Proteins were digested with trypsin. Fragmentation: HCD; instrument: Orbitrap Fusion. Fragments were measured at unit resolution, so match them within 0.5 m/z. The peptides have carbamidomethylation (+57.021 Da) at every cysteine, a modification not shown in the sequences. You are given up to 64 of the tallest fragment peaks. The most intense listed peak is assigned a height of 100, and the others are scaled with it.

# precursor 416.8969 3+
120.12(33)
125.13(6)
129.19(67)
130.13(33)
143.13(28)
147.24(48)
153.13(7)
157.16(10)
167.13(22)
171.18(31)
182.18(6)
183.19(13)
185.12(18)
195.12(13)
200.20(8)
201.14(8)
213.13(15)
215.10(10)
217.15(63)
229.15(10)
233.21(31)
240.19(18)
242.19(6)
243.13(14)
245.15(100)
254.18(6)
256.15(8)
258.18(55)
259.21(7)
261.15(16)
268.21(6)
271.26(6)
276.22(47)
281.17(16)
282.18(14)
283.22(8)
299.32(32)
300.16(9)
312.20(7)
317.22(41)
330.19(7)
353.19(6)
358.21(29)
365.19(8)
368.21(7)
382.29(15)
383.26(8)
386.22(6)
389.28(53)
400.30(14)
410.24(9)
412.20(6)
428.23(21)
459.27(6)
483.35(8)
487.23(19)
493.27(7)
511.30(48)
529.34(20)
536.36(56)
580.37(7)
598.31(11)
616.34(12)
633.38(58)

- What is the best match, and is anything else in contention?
  * KAVETSPFIEK (0.99)

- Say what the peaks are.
  129.19 -> y1-H2O, 633.38 -> y5, 536.36 -> y4, 389.28 -> y3, 147.24 -> y1, 276.22 -> y2, 317.22 -> y5++, 120.12 -> F immonium, 299.32 -> b3, 428.23 -> b4, 529.34 -> b5, 487.23 -> b9++, 400.30 -> a4, 195.12 -> y3++, 183.19 -> b2-NH3, 616.34 -> b6, 410.24 -> b4-H2O, 200.20 -> b2, 256.15 -> b5-H2O++, 182.18 -> b2-H2O, 271.26 -> a3